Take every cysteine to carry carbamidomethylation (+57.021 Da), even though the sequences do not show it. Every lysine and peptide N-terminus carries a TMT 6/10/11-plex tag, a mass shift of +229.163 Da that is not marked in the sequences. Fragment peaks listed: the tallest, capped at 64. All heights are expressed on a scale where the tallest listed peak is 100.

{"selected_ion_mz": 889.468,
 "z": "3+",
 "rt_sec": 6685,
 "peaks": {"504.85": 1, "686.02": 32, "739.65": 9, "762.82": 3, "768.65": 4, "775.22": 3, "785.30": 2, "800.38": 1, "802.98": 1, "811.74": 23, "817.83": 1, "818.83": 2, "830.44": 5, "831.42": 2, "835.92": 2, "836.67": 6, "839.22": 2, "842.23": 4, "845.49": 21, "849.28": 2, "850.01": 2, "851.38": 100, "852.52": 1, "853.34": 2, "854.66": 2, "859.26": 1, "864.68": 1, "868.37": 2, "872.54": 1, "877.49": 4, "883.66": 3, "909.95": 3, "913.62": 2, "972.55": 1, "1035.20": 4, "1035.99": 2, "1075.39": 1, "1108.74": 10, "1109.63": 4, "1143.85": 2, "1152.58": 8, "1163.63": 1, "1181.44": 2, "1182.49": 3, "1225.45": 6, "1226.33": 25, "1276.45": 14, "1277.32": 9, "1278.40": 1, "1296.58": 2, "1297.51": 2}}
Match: AGLGAWVEKPTEQDQFSFTP 0.90
PTMs: only the fixed ones | Elemental formula: C117[13C]8H186N26[15N]2O36 | Bond coverage: 4 of 19 | Protein: Double-stranded RNA-specific editase 1 (Adarb1, Q91ZS8) | Species: Mus musculus
Fragment annotation: 686.02 is b9^2, 851.38 is b19^3, 1108.74 is b16^2, 1152.58 is b17^2, 1181.44 is y10-18, 1182.49 is y10-17, 1276.45 is b19^2

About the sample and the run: The sample was prepared from Mus musculus. Protein cleavage by trypsin. Acquired with CID fragmentation. Low-resolution MS/MS; allow 0.5 m/z on fragment masses.